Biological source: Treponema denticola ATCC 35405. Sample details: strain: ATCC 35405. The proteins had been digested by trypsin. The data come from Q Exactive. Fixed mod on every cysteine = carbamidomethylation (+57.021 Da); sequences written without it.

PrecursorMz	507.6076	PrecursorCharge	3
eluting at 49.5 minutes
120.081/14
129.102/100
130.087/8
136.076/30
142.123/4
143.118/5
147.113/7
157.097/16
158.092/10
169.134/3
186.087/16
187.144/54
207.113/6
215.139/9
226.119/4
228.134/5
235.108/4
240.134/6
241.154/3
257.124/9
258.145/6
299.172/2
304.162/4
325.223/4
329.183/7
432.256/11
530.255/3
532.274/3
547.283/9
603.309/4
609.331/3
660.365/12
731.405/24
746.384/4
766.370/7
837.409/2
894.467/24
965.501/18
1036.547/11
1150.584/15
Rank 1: GVTINAAYAIDREK, probability 99%
Modified residues: none
Chemical formula: C66H109N19O22
Intensity explained: 87%
Protein match: Imidazolonepropionase (hutI, Q73RN8)
Protein positions: 347-360
Annotated peaks: 147.113 = y1, 432.256 = y3, 547.283 = y4, 660.365 = y5, 731.405 = y6, 894.467 = y7, 965.501 = y8, 1036.547 = y9, 1150.584 = y10, 157.097 = b2, 258.145 = b3, 130.087 = y1-NH3, 530.255 = y4-NH3, 240.134 = b3-H2O, 609.331 = b7-H2O, 129.102 = a2, 158.092 = NA-CO internal, 186.087 = NA internal, 187.144 = TI-CO internal, 207.113 = AY-CO internal, 215.139 = TI internal, 228.134 = IN internal, 235.108 = AY internal, 257.124 = NAA internal, 299.172 = INA internal, 329.183 = TIN internal, 136.076 = immonium Y